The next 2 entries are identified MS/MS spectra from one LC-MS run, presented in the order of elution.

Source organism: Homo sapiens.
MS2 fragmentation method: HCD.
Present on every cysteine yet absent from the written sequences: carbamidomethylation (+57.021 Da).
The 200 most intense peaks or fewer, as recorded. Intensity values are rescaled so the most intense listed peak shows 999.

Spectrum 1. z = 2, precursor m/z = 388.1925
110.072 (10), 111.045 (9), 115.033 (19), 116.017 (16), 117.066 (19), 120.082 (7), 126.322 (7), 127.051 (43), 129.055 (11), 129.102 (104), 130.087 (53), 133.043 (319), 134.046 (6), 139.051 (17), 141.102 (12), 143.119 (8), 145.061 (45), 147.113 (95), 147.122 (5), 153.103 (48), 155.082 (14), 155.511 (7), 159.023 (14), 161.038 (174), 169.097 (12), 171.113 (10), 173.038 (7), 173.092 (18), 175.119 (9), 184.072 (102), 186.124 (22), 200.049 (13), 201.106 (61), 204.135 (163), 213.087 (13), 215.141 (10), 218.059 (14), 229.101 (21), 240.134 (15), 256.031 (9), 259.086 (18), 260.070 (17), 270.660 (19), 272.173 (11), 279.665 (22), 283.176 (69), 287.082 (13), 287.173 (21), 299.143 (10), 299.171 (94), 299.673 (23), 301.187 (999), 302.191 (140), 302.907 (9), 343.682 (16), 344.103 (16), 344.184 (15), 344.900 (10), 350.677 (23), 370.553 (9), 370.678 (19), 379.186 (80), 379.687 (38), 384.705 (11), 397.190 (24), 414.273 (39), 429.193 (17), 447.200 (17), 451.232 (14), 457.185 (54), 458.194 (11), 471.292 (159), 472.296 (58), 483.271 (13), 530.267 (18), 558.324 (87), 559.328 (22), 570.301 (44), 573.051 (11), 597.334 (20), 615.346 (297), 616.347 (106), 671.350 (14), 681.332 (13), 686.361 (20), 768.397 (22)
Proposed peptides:
  CGSGLPGK (confidence 99%)
Order taken from the database: none
Interpreted peaks:
117.066 → internal GS-28
127.051 → internal GS-18
129.102 → y1-18
130.087 → y1-17
133.043 → a1
134.046 → a1 M+1
143.119 → internal GL-28
145.061 → internal GS
147.113 → y1
155.082 → internal PG
171.113 → internal GL
186.124 → y2-18
200.049 → b2-18
204.135 → y2
218.059 → b2
270.660 → y6-18^2
279.665 → y6^2
283.176 → y3-18
287.082 → b3-18
299.171 → y7-18^2
299.673 → y7-18^2 M+1
301.187 → y3
302.191 → y3 M+1
344.103 → b4-18
379.186 → parent-18^2
379.687 → parent-18^2 M+1
414.273 → y4
457.185 → b5-18
471.292 → y5
472.296 → y5 M+1
558.324 → y6
559.328 → y6 M+1
597.334 → y7-18
615.346 → y7
616.347 → y7 M+1

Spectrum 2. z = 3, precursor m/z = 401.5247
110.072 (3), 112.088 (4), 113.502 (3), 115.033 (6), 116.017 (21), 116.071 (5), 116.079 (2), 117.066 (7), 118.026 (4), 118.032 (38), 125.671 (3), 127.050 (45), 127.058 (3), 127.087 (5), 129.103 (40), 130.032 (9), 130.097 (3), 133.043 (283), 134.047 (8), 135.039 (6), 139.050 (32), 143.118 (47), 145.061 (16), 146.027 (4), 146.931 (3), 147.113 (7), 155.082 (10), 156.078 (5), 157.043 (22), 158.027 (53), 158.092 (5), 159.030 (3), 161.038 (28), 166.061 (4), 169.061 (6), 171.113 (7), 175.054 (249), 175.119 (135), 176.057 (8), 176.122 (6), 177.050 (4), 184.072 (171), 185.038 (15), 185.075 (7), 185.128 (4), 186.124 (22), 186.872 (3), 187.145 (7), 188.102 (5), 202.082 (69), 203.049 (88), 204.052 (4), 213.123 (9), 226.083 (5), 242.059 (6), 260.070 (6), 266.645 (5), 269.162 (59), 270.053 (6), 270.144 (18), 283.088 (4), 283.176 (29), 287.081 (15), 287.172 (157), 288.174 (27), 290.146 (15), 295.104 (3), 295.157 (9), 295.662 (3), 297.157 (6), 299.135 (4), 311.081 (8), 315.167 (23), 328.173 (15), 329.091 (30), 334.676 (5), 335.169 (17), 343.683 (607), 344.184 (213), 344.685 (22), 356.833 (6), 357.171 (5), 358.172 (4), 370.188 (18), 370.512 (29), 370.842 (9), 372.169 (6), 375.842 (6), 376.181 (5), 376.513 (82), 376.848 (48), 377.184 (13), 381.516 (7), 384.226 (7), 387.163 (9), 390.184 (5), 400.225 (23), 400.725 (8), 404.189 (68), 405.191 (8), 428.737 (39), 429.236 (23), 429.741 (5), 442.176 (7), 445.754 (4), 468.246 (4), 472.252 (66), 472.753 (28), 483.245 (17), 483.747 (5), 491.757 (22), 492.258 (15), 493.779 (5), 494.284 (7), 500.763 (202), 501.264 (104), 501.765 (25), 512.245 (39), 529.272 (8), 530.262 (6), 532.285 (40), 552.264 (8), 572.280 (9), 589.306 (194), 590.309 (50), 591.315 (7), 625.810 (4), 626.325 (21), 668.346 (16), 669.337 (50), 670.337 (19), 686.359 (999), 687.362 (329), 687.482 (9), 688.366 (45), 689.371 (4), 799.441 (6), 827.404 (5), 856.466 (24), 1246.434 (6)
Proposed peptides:
  (ac)-CGSGLPGKNDR (confidence 99%)
Order taken from the database: none
Interpreted peaks:
112.088 → Imm-R-17
117.066 → internal GS-28
127.050 → internal GS-18
127.087 → internal PG-28
133.043 → Imm-C(cam)
134.047 → Imm-C(cam) M+1
143.118 → internal GL-28
145.061 → internal GS
155.082 → internal PG
158.092 → y1-17
171.113 → internal GL
175.054 → a1
175.119 → y1
176.057 → a1 M+1
176.122 → y1 M+1
184.072 → internal GSG-18
185.075 → internal GSG-18 M+1
186.124 → internal GK
202.082 → internal GSG
203.049 → b1
204.052 → b1 M+1
242.059 → b2-18
260.070 → b2
266.645 → y4^2
283.176 → internal PGK
290.146 → y2
295.157 → y5^2
315.167 → internal GSGL
329.091 → b3-18
334.676 → y6-18^2
335.169 → y6-17^2
343.683 → y6^2
344.184 → y6^2 M+1
344.685 → y6^2 M+2
358.172 → internal KND
387.163 → y3-17
404.189 → y3
405.191 → y3 M+1
428.737 → y8^2
429.236 → y8^2 M+1
429.741 → y8^2 M+2
472.252 → y9^2
472.753 → y9^2 M+1
491.757 → y10-18^2
492.258 → y10-18^2 M+1
500.763 → y10^2
501.264 → y10^2 M+1
501.765 → y10^2 M+2
512.245 → internal PGKND
532.285 → y4
572.280 → y5-17
589.306 → y5
590.309 → y5 M+1
591.315 → y5 M+2
668.346 → y6-18
669.337 → y6-17
670.337 → y6-17 M+1
686.359 → y6
687.362 → y6 M+1
688.366 → y6 M+2
689.371 → y6 M+3
799.441 → y7
856.466 → y8